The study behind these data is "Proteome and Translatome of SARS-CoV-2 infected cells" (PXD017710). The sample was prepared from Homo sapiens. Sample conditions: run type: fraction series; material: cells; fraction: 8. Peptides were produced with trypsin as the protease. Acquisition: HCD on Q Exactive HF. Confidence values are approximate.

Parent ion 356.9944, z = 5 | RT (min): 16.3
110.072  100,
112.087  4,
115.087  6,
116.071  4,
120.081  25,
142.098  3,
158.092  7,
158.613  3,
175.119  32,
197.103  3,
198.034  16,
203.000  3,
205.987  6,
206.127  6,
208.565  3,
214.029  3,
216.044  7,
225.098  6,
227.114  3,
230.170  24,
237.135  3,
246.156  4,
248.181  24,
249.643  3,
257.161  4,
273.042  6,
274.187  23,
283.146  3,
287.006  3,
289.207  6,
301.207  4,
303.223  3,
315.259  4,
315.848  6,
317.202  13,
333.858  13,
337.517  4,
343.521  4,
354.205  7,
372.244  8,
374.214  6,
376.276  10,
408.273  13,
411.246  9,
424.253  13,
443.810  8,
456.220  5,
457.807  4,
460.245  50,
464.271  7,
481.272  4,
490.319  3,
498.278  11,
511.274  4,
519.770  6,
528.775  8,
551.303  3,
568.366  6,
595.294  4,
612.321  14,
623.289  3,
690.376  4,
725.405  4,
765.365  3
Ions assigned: y1+ 175.119, y2+ 274.187, y3+ 411.246, y3++ 206.127, y4+ 498.278, y4++ 249.643, y5+ 612.321, y6+ 725.405, b1+ 317.202, b2+ 464.271, b3+ 551.303, b4++ 354.205, b6++ 460.245, b7++ 528.775, y1-NH3+ 158.092, y2-NH3+ 257.161, y5-NH3+ 595.294, b4-NH3+ 690.376, b7-H2O++ 519.770, a1+ 289.207, int SH-CO 197.103, int SH 225.098, int HV 237.135, int SRPD 456.220, imm H 110.072, imm R-NH3 112.087, imm F 120.081, tag ion 230.170
Likeliest peptide: [TMT6plex]-SFSRPDHLNSHVR
P(correct): 0.99
Elemental formula: C74[13C]4H122N25[15N]O22; Theoretical neutral mass: 1779.9332 Da; Precursor error: +1.4 ppm; Intensity explained: 64%; From protein: Myc-associated zinc finger protein (MAZ, P56270); Residues the ladder does not order: P5-D6